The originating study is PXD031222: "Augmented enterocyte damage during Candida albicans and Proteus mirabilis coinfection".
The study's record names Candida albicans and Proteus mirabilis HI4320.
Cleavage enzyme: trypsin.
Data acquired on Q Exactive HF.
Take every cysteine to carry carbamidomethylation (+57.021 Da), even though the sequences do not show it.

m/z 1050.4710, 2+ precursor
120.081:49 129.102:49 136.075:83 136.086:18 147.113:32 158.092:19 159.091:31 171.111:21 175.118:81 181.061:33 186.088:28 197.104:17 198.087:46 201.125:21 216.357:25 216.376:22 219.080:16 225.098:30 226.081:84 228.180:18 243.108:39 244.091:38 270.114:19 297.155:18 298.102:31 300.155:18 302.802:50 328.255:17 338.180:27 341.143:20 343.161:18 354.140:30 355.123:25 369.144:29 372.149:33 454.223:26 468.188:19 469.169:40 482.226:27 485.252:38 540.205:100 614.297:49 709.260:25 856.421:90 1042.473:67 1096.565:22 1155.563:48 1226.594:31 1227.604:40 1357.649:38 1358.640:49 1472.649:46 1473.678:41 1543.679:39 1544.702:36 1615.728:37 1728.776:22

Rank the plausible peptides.
* QNENAADMALADLEEFYR [0.99]

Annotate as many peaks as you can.
immonium F = 120.08 | immonium Y = 136.08 | y(1)-17 = 158.09 | y(1) = 175.12 | internal NA = 186.09 | b(2)-18 = 225.10 | b(2)-17 = 226.08 | b(2) = 243.11 | internal NE = 244.09 | internal LAD = 300.16 | y(2) = 338.18 | b(3)-18 = 354.14 | b(3)-17 = 355.12 | b(3) = 372.15 | b(4)-18 = 468.19 | b(4)-17 = 469.17 | y(3) = 485.25 | b(5)-17 = 540.21 | y(4) = 614.30 | y(6) = 856.42 | y(8) = 1042.47 | y(9) = 1155.56 | y(10) = 1226.59 | y(10) isotope = 1227.60 | y(11) = 1357.65 | y(12) = 1472.65 | y(13) = 1543.68 | y(15) = 1728.78

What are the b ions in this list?
b2 and b3.